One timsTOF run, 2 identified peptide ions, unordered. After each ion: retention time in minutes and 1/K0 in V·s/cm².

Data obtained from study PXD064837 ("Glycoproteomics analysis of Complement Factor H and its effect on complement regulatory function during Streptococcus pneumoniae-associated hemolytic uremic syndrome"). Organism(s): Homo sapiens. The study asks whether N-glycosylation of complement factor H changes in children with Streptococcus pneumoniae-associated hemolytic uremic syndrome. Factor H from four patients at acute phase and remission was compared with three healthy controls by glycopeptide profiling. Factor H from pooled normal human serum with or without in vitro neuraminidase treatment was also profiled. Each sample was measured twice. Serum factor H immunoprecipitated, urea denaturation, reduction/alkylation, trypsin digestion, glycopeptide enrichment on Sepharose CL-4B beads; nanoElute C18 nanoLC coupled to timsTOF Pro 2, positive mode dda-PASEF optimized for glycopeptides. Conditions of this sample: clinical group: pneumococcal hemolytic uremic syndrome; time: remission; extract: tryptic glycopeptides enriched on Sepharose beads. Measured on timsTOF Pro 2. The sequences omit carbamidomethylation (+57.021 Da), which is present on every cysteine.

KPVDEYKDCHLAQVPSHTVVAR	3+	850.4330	9.6	0.964
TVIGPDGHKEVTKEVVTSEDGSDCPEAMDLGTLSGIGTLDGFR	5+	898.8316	17.2	0.953